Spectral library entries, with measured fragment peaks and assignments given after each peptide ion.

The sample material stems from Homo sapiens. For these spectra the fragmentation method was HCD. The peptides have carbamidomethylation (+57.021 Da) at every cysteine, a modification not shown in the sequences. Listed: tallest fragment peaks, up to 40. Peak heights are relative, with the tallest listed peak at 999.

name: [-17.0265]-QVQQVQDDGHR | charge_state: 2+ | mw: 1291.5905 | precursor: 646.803
MZ  rel_int  label
101.071  698  Imm-Q
102.055  126
110.071  211  Imm-H
113.071  190
129.066  169
129.102  838
130.086  110
136.075  259
141.102  89
147.113  184
159.076  86
175.119  518  y1
183.113  417  a2
200.139  109  int VQ-CO
204.080  86
211.107  330  b2
228.134  143  int VQ
231.097  96
239.114  128
240.097  292
257.125  291  int QQ
294.144  116
303.150  123
311.172  141  a3
339.166  999  b3
356.192  297  int VQQ
369.199  639  y3
467.226  355  b4
468.715  112  y8-H2O^2+
484.225  341  y4
524.233  93
524.727  108
532.744  120  y9-H2O^2+
599.252  433  y5
709.298  125  y6-H2O
710.289  181  y6-NH3
727.310  872  y6
826.380  570  y7
937.414  159  y8-NH3
954.438  225  y8
ID confidence: 0.99

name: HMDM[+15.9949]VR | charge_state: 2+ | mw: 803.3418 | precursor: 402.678
MZ  rel_int  label
110.072  407  Imm-H
138.066  36
158.093  19  y1-NH3
159.100  11
175.120  58  y1
193.109  118
241.112  54  a2
269.107  174  b2
274.187  14  y2
295.105  12
356.140  13  a3
357.168  47
357.225  50  y3-CH4SO
362.168  12
366.125  16  b3-H2O
370.680  999  precursor-CH4SO^2+
384.134  40  b3
393.674  44  precursor-H2O^2+
395.170  19
396.217  15
421.223  40  y3
472.253  135  y4-CH4SO
512.229  11
531.171  12  b4
536.252  239  y4
546.248  12
566.244  11  b5-CH4SO
576.268  11
603.294  208  y5-CH4SO
630.240  24  b5
667.292  334  y5
ID confidence: 0.99

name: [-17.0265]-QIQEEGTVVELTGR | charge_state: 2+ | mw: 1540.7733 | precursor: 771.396
MZ  rel_int  label
101.071  579  Imm-Q
102.055  171  Imm-E
110.071  117
120.081  350
129.066  145
129.102  382
136.076  505
147.112  214
158.092  113  y1-NH3
159.091  208
173.128  102  int TV-CO
175.119  456  y1
197.128  418  a2
201.123  185  int TV
225.123  291  b2
232.140  275  y2
240.098  135  int QE-H2O
241.081  517  int EE-H2O
242.150  108  int IQ
258.108  538  int QE
259.090  224  int EE
276.065  150
325.187  99  a3
333.187  320  y3
336.117  109
353.182  999  b3
387.149  144  int QEE
446.271  343  y4
482.225  340  b4
575.315  441  y5
611.266  170  b5
674.382  809  y6
751.315  138
773.451  372  y7
874.494  180  y8
913.503  117  y9-H2O
931.518  898  y9
1060.564  357  y10
1189.602  219  y11
1190.589  114
ID confidence: 0.99

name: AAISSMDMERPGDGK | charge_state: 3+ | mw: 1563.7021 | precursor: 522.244
MZ  rel_int  label
115.088  382  a2
129.103  716  y1-H2O
130.087  168  y1-NH3
133.061  186
143.083  455  b2
147.114  206  y1
149.046  443
173.130  143
175.120  241
186.125  163  y2-H2O
187.145  228
201.124  224
204.136  985  y2
219.081  155
221.130  357
235.121  245
272.971  213
281.053  800
283.051  999
299.064  705
301.062  998
328.966  147
343.019  141
346.977  289
417.037  243
455.227  154  y5-H2O
473.242  372  y5
611.769  209  y11^2+
629.339  212  y6
655.286  204  y12^2+
686.301  341
758.387  227  y7
801.326  196
837.333  169
860.416  168
889.422  238  y8
987.439  147  y9-NH3
1004.452  476  y9
1019.392  234
1106.427  337
ID confidence: 0.99